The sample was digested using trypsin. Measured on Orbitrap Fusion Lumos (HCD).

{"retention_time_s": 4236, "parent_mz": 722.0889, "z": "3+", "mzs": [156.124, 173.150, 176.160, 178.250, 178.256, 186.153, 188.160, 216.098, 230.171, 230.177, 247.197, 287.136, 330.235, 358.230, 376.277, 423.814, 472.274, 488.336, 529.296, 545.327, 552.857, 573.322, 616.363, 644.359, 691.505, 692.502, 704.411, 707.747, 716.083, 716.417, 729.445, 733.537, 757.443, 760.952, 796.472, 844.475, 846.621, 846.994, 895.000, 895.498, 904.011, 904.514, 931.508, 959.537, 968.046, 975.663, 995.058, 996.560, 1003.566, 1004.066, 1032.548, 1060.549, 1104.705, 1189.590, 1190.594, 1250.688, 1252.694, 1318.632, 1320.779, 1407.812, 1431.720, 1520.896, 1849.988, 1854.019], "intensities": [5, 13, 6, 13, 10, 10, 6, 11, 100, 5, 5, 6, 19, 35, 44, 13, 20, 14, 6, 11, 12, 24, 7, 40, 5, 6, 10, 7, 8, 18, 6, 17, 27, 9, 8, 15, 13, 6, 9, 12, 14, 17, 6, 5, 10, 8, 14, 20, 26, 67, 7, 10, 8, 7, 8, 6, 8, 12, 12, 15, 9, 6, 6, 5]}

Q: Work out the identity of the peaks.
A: 216.098 = internal-NT, 230.171 = tag ion, 287.136 = internal-NTA, 330.235 = a1, 358.230 = b1, 376.277 = y1, 423.814 = y3^2, 472.274 = b2, 488.336 = y4^2, 545.327 = a3, 552.857 = y5^2, 573.322 = b3, 616.363 = a4, 644.359 = b4, 704.411 = y8^2, 716.083 = prec-H2O^3, 716.417 = prec-NH3^3, 729.445 = a5, 733.537 = y2, 757.443 = b5, 760.952 = y9^2, 796.472 = y10^2, 844.475 = b6, 846.621 = y3, 846.994 = y11^2, 895.000 = b12^2, 895.498 = y12-NH3^2, 904.011 = y12^2, 904.514 = y12^2 isotope, 931.508 = b7, 975.663 = y4, 1060.549 = b8, 1104.705 = y5, 1189.590 = b9, 1190.594 = b9 isotope, 1318.632 = b10, 1320.779 = y7, 1407.812 = y8, 1431.720 = b11, 1520.896 = y9

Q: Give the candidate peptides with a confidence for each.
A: [TMT6plex]-QNTALSSEEELK[TMT6plex]K[TMT6plex]
Assignment confidence: firm

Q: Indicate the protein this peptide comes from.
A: histidine kinase (Dhaf_0197, B8FZI2), residues 9 to 21.

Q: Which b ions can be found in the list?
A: b1, b2, b3, b4, b5, b6, b7, b8, b9, b10, b11 and b12.

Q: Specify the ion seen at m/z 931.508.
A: m/z 931.508 is identified as b7, representing the first 7 residues (QNTALSS), charge 1+.